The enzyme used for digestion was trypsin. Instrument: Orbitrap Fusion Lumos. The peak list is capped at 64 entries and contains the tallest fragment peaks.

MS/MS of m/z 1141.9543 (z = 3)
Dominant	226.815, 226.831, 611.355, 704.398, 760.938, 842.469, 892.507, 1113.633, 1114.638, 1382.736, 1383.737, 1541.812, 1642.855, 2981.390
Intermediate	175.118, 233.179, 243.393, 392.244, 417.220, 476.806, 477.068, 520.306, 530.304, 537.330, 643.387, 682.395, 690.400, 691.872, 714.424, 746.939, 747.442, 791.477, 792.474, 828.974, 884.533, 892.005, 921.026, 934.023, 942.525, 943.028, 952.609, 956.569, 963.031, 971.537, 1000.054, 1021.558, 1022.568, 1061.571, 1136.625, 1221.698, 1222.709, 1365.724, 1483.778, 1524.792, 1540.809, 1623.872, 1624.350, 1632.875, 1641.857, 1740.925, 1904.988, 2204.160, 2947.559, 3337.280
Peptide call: (+304.21)-SGAK(+304.21)PGDWIYVTGTPGDSAAGLAILQNR
Probability: 99%
Competing matches: none in contention
Modifications: a TMTpro tag on the N-terminus and a TMTpro tag on K4
Error: -1.0 ppm
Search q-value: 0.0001
Neutral mass: 3422.841 Da
Order taken from the database: G2-A3, P5-D7, P15-D17, S18-A20, G21-L22, Q26-N27
Marked peaks: 842.469 [b10++], 611.355 [b7++], 760.938 [b9++], 1383.737 [y14 M+1], 1382.736 [y14], 704.398 [b8++], 1642.855 [y17 M+1], 1114.638 [y11 M+1], 1113.633 [y11], 943.028 [b12++ M+1], 892.005 [b11++], 476.806 [b4++], 1641.857 [y17], 884.533 [y8], 691.872 [y14++], 952.609 [b4], 942.525 [b12++], 714.424 [y6], 1021.558 [b14++], 643.387 [y5], 417.220 [y3], 1540.809 [y16], 934.023 [b12-NH3++], 1061.571 [b15-NH3++], 530.304 [y4], 1740.925 [y18], 1222.709 [b7 M+1], 1365.724 [y14-NH3], 1221.698 [b7], 520.306 [b3], 175.118 [y1], 392.244 [b1], 1483.778 [y15]